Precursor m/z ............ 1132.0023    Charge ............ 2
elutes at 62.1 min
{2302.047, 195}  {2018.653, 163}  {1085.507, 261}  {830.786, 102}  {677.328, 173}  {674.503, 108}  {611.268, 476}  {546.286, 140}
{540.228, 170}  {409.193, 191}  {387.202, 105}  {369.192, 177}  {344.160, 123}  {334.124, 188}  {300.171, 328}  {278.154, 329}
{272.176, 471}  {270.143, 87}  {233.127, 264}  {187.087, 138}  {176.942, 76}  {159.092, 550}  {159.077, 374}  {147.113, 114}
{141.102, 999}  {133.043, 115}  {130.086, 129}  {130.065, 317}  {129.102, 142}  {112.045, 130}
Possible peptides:
- IWSAGC[Carbamidomethyl]STGEEPYTIAMMMK: probable, 90%
Modified residues: carbamidomethylation on C6 | Molecular formula: C97H151N23O31S4 | Precursor mass error: +3.1 ppm | Bonds covered: 8 of 19 | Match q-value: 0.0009 | Protein match: protein-glutamate O-methyltransferase (cheR, S6A8K1) | Protein positions: 109-128
Fragment annotation:
y1 147.113
y2 278.154
y3 409.193
y4 540.228
y5 611.268
y9 1085.507
b2 300.171
b3 387.202
y1-H2O 129.102
y1-NH3 130.086
b3-H2O 369.192
a2 272.176
int SA 159.077
int AMM 334.124
int PYTIAM 677.328
imm(C(cam)) 133.043
imm(W) 159.092

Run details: Enzyme: trypsin. MS instrument: Q Exactive.